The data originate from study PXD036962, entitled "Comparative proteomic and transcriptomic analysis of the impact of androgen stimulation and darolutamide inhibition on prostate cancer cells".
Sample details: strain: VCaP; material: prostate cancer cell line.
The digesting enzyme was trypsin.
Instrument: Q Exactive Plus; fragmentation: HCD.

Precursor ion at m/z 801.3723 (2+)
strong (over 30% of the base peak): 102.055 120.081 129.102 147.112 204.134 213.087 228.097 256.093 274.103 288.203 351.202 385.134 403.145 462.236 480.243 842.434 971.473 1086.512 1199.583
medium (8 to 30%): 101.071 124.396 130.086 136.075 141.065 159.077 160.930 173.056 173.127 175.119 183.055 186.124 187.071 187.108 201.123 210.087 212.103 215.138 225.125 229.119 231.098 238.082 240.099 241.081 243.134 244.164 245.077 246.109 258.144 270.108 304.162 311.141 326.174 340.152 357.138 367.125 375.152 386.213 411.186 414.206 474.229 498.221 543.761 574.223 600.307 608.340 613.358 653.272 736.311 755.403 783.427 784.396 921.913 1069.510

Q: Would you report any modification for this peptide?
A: No.

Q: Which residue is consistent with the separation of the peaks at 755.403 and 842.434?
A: Spacing 87.031 -> serine (S), residue mass 87.032.

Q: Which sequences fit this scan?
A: DGTELDESFKEFGK
Probability: 99%

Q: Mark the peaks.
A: y1 147.11, y2 204.13, y3 351.20, y4 480.24, y5 608.34, y6 755.40, y7 842.43, y8 971.47, y9 1086.51, y9^2+ 543.76, y10 1199.58, y10^2+ 600.31, b2 173.06, b3 274.10, b4 403.15, y1-H2O 129.10, y1-NH3 130.09, y2-H2O 186.12, y2-NH3 187.11, y4-H2O 462.24, b3-H2O 256.09, b4-H2O 385.13, b5-H2O 498.22, a3 246.11, a4 375.15, int. GT-H2O 141.07, int. GT 159.08, int. LD-CO 201.12, int. TE-H2O 213.09, int. EL-CO 215.14, int. EL-H2O 225.13, int. LD 229.12, int. TE 231.10, int. EL 243.13, int. DE 245.08, int. KE 258.14, imm. E 102.06, imm. F 120.08

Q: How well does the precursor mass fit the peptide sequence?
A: Against the calculated m/z of 801.3701, the error is +2.7 ppm.

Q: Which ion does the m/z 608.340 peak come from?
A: The annotation at m/z 608.340 is y5, which stands for the last 5 residues (KEFGK), charge 1+.

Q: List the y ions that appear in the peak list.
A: y1, y2, y3, y4, y5, y6, y7, y8, y9 and y10.

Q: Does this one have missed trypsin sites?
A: Yes; the enzyme missed 1, after K10.